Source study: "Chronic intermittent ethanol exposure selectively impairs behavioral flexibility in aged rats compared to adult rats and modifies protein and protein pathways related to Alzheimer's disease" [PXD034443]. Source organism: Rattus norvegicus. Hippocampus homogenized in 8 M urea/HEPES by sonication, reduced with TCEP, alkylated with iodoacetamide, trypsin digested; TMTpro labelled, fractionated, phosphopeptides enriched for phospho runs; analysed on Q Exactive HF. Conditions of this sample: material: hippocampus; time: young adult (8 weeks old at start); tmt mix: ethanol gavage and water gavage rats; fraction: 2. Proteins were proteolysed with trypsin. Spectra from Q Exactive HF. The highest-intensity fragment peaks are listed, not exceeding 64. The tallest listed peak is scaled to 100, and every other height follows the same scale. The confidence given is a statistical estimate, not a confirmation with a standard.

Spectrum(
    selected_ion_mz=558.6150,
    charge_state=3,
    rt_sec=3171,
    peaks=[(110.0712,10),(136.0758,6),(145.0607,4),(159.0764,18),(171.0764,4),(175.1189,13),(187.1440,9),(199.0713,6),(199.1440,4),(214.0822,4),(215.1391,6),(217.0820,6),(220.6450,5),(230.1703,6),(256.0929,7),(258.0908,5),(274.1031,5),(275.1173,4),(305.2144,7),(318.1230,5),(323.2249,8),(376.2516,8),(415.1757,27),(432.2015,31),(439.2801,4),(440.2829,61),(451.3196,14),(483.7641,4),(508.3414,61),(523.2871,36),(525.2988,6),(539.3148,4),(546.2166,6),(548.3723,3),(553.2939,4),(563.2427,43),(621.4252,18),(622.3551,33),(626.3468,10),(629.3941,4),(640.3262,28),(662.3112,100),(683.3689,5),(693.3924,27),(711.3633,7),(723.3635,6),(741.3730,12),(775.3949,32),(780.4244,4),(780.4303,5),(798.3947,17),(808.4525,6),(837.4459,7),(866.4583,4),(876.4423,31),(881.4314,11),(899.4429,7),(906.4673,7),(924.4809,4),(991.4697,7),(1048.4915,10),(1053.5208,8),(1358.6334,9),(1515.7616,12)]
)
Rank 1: [TMTpro]-SAYGDTIVMPC[Carbamidomethyl]R
Probability correct: 98%
Modified residues: a TMTpro tag on the N-terminus and carbamidomethylation on C11
Elemental formula: C65[13C]7H117N17[15N]2O22S2
Calculated monoisotopic mass: 1672.8238 Da
Share of listed intensity explained: 47%
Backbone bonds with an ion: 8 of 11
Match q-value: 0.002
Residues the ladder does not order: S1-Y3, P10-C11
Peaks accounted for:
- 175.1189: y1 +R
- 432.2015: y3 +PC[Carbamidomethyl]
- 563.2427: y4 +M
- 662.3112: y5 +V
- 775.3949: y6 +I
- 876.4423: y7 +T
- 991.4697: y8 +D
- 1048.4915: y9 +G
- 626.3468: b3 +[TMTpro]-SAY
- 683.3689: b4 +G
- 798.3947: b5 +D
- 899.4429: b6 +T
- 318.1230: y2-NH3
- 415.1757: y3-NH3
- 546.2166: y4-NH3
- 881.4314: b6-H2O
- 187.1440: int TI-CO
- 199.0713: int DT-H2O
- 215.1391: int TI
- 217.0820: int DT
- 256.0929: int GDT-H2O
- 258.0908: int PC[Carbamidomethyl]
- 274.1031: int GDT
- 136.0758: imm. Y
- 305.2144: intact tag